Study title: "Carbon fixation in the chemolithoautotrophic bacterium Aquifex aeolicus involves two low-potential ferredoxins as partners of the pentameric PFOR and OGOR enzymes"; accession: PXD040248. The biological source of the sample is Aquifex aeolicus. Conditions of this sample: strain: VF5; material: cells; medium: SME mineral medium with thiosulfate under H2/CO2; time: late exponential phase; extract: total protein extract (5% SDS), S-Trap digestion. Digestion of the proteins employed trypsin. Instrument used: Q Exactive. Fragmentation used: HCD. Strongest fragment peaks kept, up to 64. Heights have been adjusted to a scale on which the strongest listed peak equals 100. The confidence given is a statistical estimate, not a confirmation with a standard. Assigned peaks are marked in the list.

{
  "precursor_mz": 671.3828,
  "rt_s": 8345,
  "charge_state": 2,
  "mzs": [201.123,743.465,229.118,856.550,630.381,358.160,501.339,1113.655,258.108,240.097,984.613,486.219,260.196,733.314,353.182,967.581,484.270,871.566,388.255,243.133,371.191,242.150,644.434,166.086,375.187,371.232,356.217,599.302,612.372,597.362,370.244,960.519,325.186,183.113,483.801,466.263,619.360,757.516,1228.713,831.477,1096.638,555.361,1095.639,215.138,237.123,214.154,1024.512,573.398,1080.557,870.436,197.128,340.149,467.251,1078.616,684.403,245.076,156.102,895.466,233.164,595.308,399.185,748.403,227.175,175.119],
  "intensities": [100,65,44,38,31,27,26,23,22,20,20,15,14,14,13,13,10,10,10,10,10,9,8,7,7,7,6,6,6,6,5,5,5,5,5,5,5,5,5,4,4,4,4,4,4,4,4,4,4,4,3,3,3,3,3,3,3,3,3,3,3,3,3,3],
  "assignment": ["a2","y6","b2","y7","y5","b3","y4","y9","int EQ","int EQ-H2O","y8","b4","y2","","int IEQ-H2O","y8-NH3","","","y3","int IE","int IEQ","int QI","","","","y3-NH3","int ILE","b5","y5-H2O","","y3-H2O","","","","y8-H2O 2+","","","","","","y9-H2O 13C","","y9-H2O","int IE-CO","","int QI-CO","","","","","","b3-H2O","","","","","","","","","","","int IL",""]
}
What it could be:
1. DIEQILELQLK | 99%
Elemental formula: C60H104N14O20 | Calculated monoisotopic mass: 1340.7551 Da | Cleavages seen: 8 of 10 | From protein: ATP-dependent Clp protease (clpC, O67325) | Taxon: Aquifex aeolicus | Precursor neutral mass: 1340.751 Da | Order not shown by the fragments: D1-I2, L10-K11